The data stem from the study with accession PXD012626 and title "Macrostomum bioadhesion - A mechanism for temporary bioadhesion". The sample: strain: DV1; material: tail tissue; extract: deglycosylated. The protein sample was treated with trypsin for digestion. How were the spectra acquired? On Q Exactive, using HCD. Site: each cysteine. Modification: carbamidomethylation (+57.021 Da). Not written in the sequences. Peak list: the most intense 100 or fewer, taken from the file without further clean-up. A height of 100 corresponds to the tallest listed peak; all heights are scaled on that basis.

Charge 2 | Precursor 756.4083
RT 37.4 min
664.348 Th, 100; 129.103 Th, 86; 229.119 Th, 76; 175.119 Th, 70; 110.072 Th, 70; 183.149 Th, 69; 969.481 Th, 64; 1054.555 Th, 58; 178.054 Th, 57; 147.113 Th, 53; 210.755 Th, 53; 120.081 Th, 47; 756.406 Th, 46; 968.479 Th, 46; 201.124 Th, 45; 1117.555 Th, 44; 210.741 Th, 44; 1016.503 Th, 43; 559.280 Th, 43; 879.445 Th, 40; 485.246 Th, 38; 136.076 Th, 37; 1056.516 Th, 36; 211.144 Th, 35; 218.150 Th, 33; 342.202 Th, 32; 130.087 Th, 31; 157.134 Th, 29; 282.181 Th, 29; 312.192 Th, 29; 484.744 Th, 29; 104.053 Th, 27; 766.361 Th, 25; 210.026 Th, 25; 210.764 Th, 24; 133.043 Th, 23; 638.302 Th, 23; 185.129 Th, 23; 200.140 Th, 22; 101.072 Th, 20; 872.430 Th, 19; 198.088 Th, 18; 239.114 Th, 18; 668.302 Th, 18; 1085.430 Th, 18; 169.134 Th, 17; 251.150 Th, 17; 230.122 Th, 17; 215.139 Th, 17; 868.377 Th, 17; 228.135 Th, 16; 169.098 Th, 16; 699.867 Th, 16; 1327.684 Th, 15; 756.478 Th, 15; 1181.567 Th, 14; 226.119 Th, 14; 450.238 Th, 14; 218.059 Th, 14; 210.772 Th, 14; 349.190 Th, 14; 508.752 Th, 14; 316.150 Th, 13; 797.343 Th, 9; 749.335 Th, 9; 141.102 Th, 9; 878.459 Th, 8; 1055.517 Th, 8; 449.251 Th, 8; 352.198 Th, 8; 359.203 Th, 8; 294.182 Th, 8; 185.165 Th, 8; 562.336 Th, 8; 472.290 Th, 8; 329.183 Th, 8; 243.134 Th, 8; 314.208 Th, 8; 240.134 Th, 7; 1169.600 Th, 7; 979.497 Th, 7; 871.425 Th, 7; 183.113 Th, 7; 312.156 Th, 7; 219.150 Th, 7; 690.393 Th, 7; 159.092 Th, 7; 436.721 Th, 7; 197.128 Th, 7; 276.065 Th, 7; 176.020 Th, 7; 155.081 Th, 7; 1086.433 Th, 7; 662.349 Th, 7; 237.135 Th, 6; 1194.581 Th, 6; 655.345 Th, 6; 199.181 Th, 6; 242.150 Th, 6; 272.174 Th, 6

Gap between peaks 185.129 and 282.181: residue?
The difference is 97.052, which corresponds to proline (P), residue mass 97.053.

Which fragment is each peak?
101.072 → imm. Q
104.053 → imm. M
110.072 → imm. H
129.103 → y1-H2O
130.087 → y1-NH3
147.113 → y1
157.134 → a2
185.129 → b2
200.140 → y2-H2O
201.124 → y2-NH3
218.150 → y2
282.181 → b3
294.182 → internal-PIT-H2O
312.192 → internal-PIT
349.190 → y3
352.198 → internal-ITH
449.251 → internal-PITH
450.238 → y4
508.752 → y9++
559.280 → y10++
562.336 → internal-PITHL
638.302 → y6
655.345 → y12-H2O++
664.348 → y12++
690.393 → internal-PITHLQ
699.867 → y13++
749.335 → y7-NH3
756.406 → p++
766.361 → y7
879.445 → y8
1016.503 → y9
1117.555 → y10
1327.684 → y12

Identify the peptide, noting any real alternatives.
* LAPITHLQGMTMAK [very high]

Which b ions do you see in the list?
b2 and b3.